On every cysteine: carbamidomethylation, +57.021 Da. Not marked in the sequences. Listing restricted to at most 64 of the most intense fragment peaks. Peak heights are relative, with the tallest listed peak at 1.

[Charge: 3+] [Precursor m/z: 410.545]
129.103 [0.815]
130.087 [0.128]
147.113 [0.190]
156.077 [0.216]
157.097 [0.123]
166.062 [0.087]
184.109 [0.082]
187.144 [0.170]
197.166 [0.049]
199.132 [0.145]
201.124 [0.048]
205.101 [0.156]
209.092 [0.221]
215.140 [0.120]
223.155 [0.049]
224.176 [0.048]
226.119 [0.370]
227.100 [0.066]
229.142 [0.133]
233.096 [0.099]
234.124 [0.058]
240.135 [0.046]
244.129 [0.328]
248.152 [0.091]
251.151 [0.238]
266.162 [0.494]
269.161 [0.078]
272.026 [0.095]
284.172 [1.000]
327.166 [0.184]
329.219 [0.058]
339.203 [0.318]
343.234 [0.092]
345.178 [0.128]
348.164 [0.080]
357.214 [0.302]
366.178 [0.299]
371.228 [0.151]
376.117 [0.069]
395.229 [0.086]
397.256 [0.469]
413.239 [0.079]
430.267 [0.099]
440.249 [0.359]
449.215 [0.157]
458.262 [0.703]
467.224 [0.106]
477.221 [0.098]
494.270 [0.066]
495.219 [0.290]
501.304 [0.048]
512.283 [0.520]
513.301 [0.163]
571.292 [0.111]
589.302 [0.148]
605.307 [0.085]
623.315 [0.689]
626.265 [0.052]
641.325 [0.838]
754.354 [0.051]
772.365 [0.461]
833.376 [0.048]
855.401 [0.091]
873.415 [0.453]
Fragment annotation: 147.11 -> y(1) +K, 284.17 -> y(2) +H, 397.26 -> y(3) +I, 199.13 -> y(3)^2, 512.28 -> y(4) +D, 641.33 -> y(5) +E, 772.37 -> y(6) +M, 873.42 -> y(7) +T, 244.13 -> b(2) +DK, 357.21 -> b(3) +I, 458.26 -> b(4) +T, 589.30 -> b(5) +M, 833.38 -> b(7) +ED, 129.10 -> y(1)-H2O, 130.09 -> y(1)-NH3, 266.16 -> y(2)-H2O, 494.27 -> y(4)-H2O, 623.32 -> y(5)-H2O, 754.35 -> y(6)-H2O, 855.40 -> y(7)-H2O, 226.12 -> b(2)-H2O, 227.10 -> b(2)-NH3, 339.20 -> b(3)-H2O, 440.25 -> b(4)-H2O, 571.29 -> b(5)-H2O, 329.22 -> a(3), 430.27 -> a(4), 187.14 -> int(IT-CO), 205.10 -> int(TM-CO), 215.14 -> int(IT), 223.16 -> int(IH-CO), 233.10 -> int(TM), 251.15 -> int(IH), 343.23 -> int(KIT), 366.18 -> int(DIH), 376.12 -> int(MED), 495.22 -> int(EDIH)
First choice: DKITMEDIHK
How sure: 99%
Other candidates: none
Elemental formula: C52H88N14O18S
Share of listed intensity explained: 80%
Cleavages seen: 8 of 9
Stretches of unproven order: D1-K2

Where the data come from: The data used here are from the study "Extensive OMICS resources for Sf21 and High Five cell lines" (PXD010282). The study covers Spodoptera frugiperda and Trichoplusia ni. Experimental condition: strain: High Five; material: cells; extract: tryptic peptides, high pH reversed-phase prefractionated; method: MaxQuant Andromeda peak list, HCD FTMS. Proteolytic enzyme: trypsin. The software merged each recognised isotope cluster into one peak at charge 1.